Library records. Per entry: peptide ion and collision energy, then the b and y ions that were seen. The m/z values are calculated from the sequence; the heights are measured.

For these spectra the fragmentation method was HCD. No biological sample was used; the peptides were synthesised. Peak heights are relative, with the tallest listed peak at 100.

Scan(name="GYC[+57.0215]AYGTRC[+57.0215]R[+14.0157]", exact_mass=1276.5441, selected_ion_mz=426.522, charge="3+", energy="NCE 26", ions=[
    (189.135, 1, "y1"),
    (221.092, 4, "b2"),
    (332.171, 2, "y5++"),
    (381.123, 1, "b3"),
    (413.703, 10, "y6++"),
    (449.222, 30, "y7++"),
    (529.237, 100, "y8++")
])

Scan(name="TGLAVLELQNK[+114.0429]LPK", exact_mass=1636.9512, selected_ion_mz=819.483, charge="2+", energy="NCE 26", ions=[
    (147.113, 3, "y1"),
    (159.076, 3, "b2"),
    (244.166, 100, "y2"),
    (272.160, 30, "b3"),
    (343.198, 55, "b4"),
    (357.250, 25, "y3"),
    (442.266, 50, "b5"),
    (542.311, 2, "y8++"),
    (555.350, 23, "b6"),
    (598.854, 6, "y9++"),
    (599.388, 10, "y4"),
    (641.362, 1, "b11++"),
    (648.388, 12, "y10++"),
    (683.906, 15, "y11++"),
    (684.393, 32, "b7"),
    (713.430, 28, "y5"),
    (740.448, 4, "y12++"),
    (746.430, 1, "b13++"),
    (768.959, 2, "y13++"),
    (797.477, 16, "b8"),
    (841.489, 41, "y6"),
    (925.535, 10, "b9"),
    (954.573, 44, "y7"),
    (1039.578, 5, "b10"),
    (1083.616, 62, "y8"),
    (1196.700, 80, "y9"),
    (1281.716, 12, "b11"),
    (1295.768, 21, "y10"),
    (1366.805, 9, "y11"),
    (1394.800, 34, "b12")
])

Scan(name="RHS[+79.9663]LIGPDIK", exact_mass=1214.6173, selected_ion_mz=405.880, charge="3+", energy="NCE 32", ions=[
    (147.113, 67, "y1"),
    (147.587, 13, "b2++"),
    (231.086, 10, "b3++"),
    (236.642, 9, "y4++"),
    (260.197, 100, "y2"),
    (265.153, 4, "y5++"),
    (287.629, 4, "b4++"),
    (294.167, 63, "b2"),
    (372.681, 3, "b6++"),
    (375.224, 10, "y3"),
    (461.166, 4, "b3"),
    (472.277, 24, "y4"),
    (478.721, 2, "b8++"),
    (529.298, 93, "y5"),
    (574.250, 2, "b4"),
    (642.382, 22, "y6"),
    (687.334, 7, "b5"),
    (744.355, 5, "b6"),
    (755.466, 2, "y7"),
    (956.435, 1, "b8")
])

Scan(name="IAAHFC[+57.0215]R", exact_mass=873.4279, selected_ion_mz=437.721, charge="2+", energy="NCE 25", ions=[
    (175.119, 4, "y1"),
    (185.128, 33, "b2"),
    (256.166, 6, "b3"),
    (310.142, 69, "y4++"),
    (335.150, 8, "y2"),
    (345.661, 88, "y5++"),
    (381.179, 100, "y6++"),
    (393.224, 7, "b4"),
    (482.218, 49, "y3"),
    (540.293, 2, "b5"),
    (619.277, 37, "y4"),
    (690.314, 71, "y5"),
    (761.351, 36, "y6")
])

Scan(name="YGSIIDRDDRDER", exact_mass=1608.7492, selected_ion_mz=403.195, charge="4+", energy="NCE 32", ions=[
    (175.119, 22, "y1"),
    (221.092, 4, "b2"),
    (288.148, 29, "y4++"),
    (304.162, 56, "y2"),
    (321.153, 20, "y7+++"),
    (345.662, 100, "y5++"),
    (359.495, 3, "y8+++"),
    (397.190, 5, "y9+++"),
    (419.188, 6, "y3"),
    (434.885, 6, "y10+++"),
    (463.895, 13, "y11+++"),
    (481.226, 2, "y7++"),
    (482.903, 66, "y12+++"),
    (595.281, 2, "y9++")
])

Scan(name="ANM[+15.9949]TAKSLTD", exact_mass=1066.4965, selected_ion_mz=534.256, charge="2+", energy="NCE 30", ions=[
    (134.045, 36, "y1"),
    (186.087, 46, "b2"),
    (235.092, 100, "y2"),
    (333.123, 25, "b3"),
    (417.213, 5, "b8++"),
    (434.170, 8, "b4"),
    (441.715, 22, "y8++"),
    (467.737, 11, "b9++"),
    (498.737, 12, "y9++"),
    (505.208, 8, "b5"),
    (563.304, 20, "y5"),
    (633.302, 4, "b6"),
    (634.341, 33, "y6"),
    (720.334, 12, "b7"),
    (735.388, 53, "y7"),
    (833.419, 24, "b8"),
    (882.424, 33, "y8")
])

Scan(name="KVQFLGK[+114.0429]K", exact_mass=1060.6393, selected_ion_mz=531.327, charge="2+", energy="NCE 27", ions=[
    (147.113, 28, "y1"),
    (228.171, 27, "b2"),
    (356.229, 20, "b3"),
    (389.251, 8, "y2"),
    (446.272, 52, "y3"),
    (559.356, 25, "y4"),
    (616.382, 22, "b5"),
    (673.403, 8, "b6"),
    (706.425, 55, "y5"),
    (834.483, 100, "y6"),
    (915.541, 33, "b7"),
    (933.552, 85, "y7")
])

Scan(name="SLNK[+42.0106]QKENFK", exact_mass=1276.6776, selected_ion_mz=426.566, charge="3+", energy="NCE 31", ions=[
    (147.113, 31, "y1"),
    (201.123, 19, "b2"),
    (294.181, 19, "y2"),
    (333.184, 1, "y5++"),
    (397.214, 1, "y6++"),
    (408.224, 20, "y3"),
    (482.267, 48, "y7++"),
    (537.267, 26, "y4"),
    (539.288, 100, "y8++"),
    (566.293, 5, "b9++"),
    (595.830, 16, "y9++"),
    (665.362, 27, "y5"),
    (793.420, 30, "y6"),
    (963.526, 7, "y7")
])

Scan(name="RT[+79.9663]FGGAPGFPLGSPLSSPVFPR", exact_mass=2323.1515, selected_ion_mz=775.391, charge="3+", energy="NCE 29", ions=[
    (175.119, 3, "y1"),
    (272.172, 8, "y2"),
    (412.676, 6, "b8++"),
    (419.240, 5, "y3"),
    (486.210, 13, "b9++"),
    (500.285, 32, "y9++"),
    (534.737, 11, "b10++"),
    (543.801, 4, "y10++"),
    (572.311, 4, "y11++"),
    (591.279, 5, "b11++"),
    (615.361, 25, "y5"),
    (663.306, 4, "b13++"),
    (670.271, 39, "b6"),
    (677.380, 42, "y13++"),
    (702.393, 14, "y6"),
    (750.914, 4, "y14++"),
    (789.425, 40, "y7"),
    (824.345, 27, "b8"),
    (827.951, 7, "y16++"),
    (902.509, 10, "y8"),
    (971.414, 97, "b9"),
    (999.562, 100, "y9"),
    (1086.594, 18, "y10"),
    (1143.616, 39, "y11"),
    (1181.550, 6, "b11"),
    (1256.700, 11, "y12"),
    (1325.604, 6, "b13"),
    (1353.753, 15, "y13")
])